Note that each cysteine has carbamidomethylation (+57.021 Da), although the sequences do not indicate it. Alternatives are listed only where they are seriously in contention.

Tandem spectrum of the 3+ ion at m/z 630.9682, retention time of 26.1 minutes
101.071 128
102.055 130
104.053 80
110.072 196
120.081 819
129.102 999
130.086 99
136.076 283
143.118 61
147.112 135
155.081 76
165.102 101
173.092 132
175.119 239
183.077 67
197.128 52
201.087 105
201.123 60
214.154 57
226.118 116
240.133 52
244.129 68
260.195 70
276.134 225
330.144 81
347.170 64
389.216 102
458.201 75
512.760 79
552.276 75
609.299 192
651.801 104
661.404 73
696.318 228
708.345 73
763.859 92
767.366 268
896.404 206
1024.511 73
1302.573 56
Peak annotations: 175.12 y1 +R; 389.22 y3 +VD; 552.28 y4 +Y; 609.30 y5 +G; 696.32 y6 +S; 767.37 y7 +A; 896.40 y8 +E; 1024.51 y9 +K; 512.76 y9²⁺; 1302.57 y11 +YD; 651.80 y11²⁺; 708.35 y12²⁺ +I; 201.09 b2 +EA; 763.86 y13-NH3²⁺; 183.08 b2-H2O; 330.14 b3-H2O; 458.20 b4-H2O; 102.06 a1; 173.09 a2; 244.13 int(DK); 276.13 int(FQ); 347.17 int(AFQ); 101.07 imm. Q; 120.08 imm. F; 136.08 imm. Y
Call: EAFQIYDKEASGYVDR - confident, 99%
Mods: none | Molecular formula: C84H123N21O29 | Monoisotopic mass: 1889.8796 Da | Error: +1.7 ppm | Bonds covered: 11 of 15 | Source protein: EF-hand domain-containing protein 1 (EFHC1, Q5JVL4) | Location: 581-596 | Measured neutral mass: 1889.883 Da

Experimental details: organism=Homo sapiens. Conditions of this sample: material: ejaculated spermatozoa. Proteins were subjected to digestion with trypsin. The experiment used HCD for fragmentation.